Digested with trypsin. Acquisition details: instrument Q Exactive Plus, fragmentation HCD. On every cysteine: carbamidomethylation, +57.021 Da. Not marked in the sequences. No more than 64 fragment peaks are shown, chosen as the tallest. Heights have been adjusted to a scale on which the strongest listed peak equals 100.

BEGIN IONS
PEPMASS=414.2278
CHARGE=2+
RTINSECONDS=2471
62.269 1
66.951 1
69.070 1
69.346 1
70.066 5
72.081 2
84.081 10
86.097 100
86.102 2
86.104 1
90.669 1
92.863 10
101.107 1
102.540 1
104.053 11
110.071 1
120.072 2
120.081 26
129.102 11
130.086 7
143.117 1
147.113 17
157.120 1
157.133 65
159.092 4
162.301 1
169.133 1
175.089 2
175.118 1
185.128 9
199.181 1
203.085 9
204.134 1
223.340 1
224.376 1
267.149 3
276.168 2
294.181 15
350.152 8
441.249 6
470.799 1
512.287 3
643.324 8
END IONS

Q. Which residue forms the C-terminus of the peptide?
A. Lysine, K.

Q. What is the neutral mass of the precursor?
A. M = (m/z − 1.00728) × 2 = 826.441 Da.

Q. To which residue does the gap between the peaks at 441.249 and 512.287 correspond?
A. Observed 71.038, residue mass 71.037, matched to alanine (A).

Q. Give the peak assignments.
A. 147.113 [y1], 294.181 [y2], 441.249 [y3], 512.287 [y4], 643.324 [y5], 185.128 [b2], 129.102 [y1-H2O], 130.086 [y1-NH3], 276.168 [y2-H2O], 157.133 [a2], 175.089 [internal MA-CO], 203.085 [internal MA], 350.152 [internal MAF], 84.081 [immonium K-NH3], 86.097 [immonium L/I], 101.107 [immonium K], 104.053 [immonium M], 120.081 [immonium F]

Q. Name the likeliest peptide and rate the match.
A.
1. AIMAFFK | firm

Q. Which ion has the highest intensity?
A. What appears at m/z 86.097 is immonium L/I, namely the immonium ion of leucine or isoleucine.

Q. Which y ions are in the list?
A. y1, y2, y3, y4 and y5.